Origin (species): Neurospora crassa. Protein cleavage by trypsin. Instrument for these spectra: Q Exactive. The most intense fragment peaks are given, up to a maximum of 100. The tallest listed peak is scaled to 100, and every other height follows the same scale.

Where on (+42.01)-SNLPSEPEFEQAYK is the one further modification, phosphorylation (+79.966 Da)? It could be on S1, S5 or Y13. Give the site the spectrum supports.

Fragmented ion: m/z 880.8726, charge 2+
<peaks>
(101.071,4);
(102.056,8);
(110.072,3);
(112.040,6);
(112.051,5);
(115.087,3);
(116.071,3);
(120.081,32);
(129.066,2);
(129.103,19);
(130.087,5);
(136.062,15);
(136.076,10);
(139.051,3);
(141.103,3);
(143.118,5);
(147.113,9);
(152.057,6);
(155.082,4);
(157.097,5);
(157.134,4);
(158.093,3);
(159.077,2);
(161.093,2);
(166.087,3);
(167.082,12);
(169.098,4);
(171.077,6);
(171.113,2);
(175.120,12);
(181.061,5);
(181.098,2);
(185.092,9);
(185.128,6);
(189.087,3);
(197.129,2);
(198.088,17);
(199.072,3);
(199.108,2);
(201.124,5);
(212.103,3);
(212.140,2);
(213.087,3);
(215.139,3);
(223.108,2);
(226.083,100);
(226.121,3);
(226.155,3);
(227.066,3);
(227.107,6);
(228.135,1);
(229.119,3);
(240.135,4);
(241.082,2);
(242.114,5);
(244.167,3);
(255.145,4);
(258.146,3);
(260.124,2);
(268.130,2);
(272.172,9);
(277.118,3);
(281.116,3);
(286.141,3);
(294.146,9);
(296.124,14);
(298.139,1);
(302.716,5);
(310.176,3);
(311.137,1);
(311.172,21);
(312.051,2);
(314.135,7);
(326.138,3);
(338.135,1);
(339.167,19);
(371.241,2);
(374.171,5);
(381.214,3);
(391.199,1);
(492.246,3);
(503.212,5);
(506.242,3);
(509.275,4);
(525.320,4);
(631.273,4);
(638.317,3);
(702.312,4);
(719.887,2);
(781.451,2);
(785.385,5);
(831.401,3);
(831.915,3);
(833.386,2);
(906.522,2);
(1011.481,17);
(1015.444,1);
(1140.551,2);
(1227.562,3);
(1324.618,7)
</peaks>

The answer is S1, corresponding to (+42.01)-S(+79.97)NLPSEPEFEQAYK. S1 accounts for y10 at 1227.562 and y11 at 1324.618, which S5 cannot do. Putting the modification on S1 matches y6 at 785.385, y8 at 1011.481 and y11 at 1324.618; putting it on Y13 does not.

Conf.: 0.99
Identified fragments: [(147.113, "y1"), (310.176, "y2"), (381.214, "y3"), (509.275, "y4"), (638.317, "y5"), (785.385, "y6"), (1011.481, "y8"), (506.242, "y8 2+"), (1227.562, "y10"), (1324.618, "y11"), (129.103, "y1-H2O"), (130.087, "y1-NH3"), (492.246, "y4-NH3"), (226.083, "b2-H3PO4"), (339.167, "b3-H3PO4"), (296.124, "PSE-H2O internal"), (314.135, "PSE internal"), (374.171, "PEF internal"), (503.212, "EPEF internal"), (631.273, "PEFEQ internal"), (702.312, "PEFEQA internal"), (101.071, "imm(Q)"), (102.056, "imm(E)"), (120.081, "imm(F)"), (136.076, "imm(Y)")]